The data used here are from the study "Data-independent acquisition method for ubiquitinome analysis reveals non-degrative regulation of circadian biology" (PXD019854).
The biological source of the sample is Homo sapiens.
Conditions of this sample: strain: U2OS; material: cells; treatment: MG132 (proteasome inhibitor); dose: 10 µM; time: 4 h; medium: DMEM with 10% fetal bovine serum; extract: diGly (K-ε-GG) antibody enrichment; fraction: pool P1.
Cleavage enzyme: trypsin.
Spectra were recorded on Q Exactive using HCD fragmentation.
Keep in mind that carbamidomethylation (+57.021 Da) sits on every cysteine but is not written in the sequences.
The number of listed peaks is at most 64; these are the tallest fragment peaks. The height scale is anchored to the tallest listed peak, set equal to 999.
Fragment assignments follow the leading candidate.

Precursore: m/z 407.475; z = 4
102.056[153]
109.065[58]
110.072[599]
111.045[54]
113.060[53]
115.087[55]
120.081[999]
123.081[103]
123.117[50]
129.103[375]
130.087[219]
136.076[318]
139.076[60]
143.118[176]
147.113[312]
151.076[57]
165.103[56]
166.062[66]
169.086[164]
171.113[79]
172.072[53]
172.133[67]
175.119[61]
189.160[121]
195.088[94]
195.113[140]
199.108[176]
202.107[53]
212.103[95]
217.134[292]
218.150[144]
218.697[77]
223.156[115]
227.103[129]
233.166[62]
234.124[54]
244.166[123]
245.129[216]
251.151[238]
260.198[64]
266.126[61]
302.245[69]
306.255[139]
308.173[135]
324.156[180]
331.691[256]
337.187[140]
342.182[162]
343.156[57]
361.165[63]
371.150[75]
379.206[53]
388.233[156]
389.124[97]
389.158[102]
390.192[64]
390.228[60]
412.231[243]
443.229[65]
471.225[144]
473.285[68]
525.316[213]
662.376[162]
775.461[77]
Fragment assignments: 147.113 -> y1 +K, 218.150 -> y2 +A, 412.231 -> y4 +GH, 525.316 -> y5 +I, 662.376 -> y6 +H, 331.691 -> y6++, 775.461 -> y7 +L, 388.233 -> y7++, 473.285 -> y9++ +GI, 245.129 -> b2 +FP, 342.182 -> b3 +P, 471.225 -> b4 +E, 129.103 -> y1-H2O, 130.087 -> y1-NH3, 217.134 -> a2, 443.229 -> a4, 143.118 -> GI-CO internal, 171.113 -> GI internal, 172.072 -> NG internal, 195.088 -> GH internal, 195.113 -> PP internal, 199.108 -> PE-CO internal, 212.103 -> PN internal, 223.156 -> LH-CO internal, 227.103 -> PE internal, 251.151 -> LH internal, 266.126 -> GHA internal, 308.173 -> HIG internal, 324.156 -> PPE internal, 102.056 -> imm. E, 110.072 -> imm. H, 120.081 -> imm. F
Candidate: FPPEPNGILHIGHAK (secure)
Modifications: none
Matched intensity: 71%
Observed mass: 1625.871 Da
Order not fixed by the main ion series: F1-P2, P5-N6, G7-I8, G12-H13